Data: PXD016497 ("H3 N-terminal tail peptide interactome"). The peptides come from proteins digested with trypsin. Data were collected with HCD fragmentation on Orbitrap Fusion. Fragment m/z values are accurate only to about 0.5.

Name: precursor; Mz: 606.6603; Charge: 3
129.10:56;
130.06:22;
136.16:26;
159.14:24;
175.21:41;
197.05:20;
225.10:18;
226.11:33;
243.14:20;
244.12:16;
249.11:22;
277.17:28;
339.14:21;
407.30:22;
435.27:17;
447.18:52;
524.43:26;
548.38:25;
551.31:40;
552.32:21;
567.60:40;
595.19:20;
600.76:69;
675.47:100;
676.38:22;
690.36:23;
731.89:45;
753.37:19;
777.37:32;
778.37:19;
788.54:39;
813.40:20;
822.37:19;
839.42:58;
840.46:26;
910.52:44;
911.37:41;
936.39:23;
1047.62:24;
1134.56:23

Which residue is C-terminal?
Arginine, symbol R.

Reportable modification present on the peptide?
No.

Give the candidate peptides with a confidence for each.
#1 QNLLSQSHAYQLFLR: 0.99

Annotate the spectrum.
675.47 -> y11 2+, 600.76 -> precursor-H2O 3+, 839.42 -> y6, 731.89 -> y12 2+, 910.52 -> y7, 175.21 -> y1, 567.60 -> y9 2+, 788.54 -> y13 2+, 226.11 -> b2-NH3, 840.46 -> y6 iso1, 136.16 -> imm. Y, 524.43 -> y8 2+, 548.38 -> y4, 1047.62 -> y8, 1134.56 -> y9, 676.38 -> y5, 339.14 -> b3-NH3, 243.14 -> b2, 813.40 -> b14-H2O 2+, 753.37 -> b7-H2O, 822.37 -> b14 2+ or y6-NH3, 225.10 -> b2-H2O, 435.27 -> y3